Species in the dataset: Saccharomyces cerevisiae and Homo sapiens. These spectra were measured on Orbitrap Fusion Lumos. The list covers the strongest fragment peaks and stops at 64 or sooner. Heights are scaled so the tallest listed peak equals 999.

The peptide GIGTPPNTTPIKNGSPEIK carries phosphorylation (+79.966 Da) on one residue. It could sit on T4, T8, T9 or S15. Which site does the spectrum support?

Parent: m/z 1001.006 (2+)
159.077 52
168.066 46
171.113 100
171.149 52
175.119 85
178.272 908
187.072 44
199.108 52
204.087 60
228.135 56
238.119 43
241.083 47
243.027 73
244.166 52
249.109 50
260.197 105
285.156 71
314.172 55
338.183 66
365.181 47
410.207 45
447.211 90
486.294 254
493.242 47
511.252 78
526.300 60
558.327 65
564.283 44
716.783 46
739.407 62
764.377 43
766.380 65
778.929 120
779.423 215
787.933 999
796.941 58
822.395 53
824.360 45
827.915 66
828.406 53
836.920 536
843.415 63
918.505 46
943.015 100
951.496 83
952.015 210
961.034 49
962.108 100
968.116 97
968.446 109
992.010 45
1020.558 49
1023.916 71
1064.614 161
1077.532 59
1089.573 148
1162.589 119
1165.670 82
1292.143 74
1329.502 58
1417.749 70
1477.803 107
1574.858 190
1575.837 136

The modification sits at S15, so the peptide is GIGTPPNTTPIKNGS[Phospho]PEIK. The evidence from y7 at 824.360 and y10 at 1162.589 fits S15 and not T9. The fragment evidence, y7 at 824.360 and y10 at 1162.589, agrees with S15 but not with T8. y7 at 824.360, y15++ at 836.920 and y10 at 1162.589 can be explained by S15 but not by T4.

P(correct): 0.99
Labelled peaks: 159.08 = internal-GT, 171.11 = b2, 199.11 = internal-TP, 228.14 = b3, 260.20 = y2, 410.21 = internal-TPPN, 486.29 = y4, 511.25 = internal-PPNTT, 739.41 = y14-H3PO4++, 787.93 = y15-H3PO4++, 822.40 = b9-NH3, 824.36 = y7, 827.92 = y15-H2O++, 828.41 = y15-NH3++, 836.92 = y15++, 952.02 = parent-H3PO4++, 992.01 = parent-H2O++, 1064.61 = y10-H3PO4, 1162.59 = y10, 1165.67 = y11-H3PO4, 1417.75 = b15-H3PO4, 1477.80 = y14-H3PO4, 1574.86 = y15-H3PO4, 1575.84 = y15-H3PO4 isotope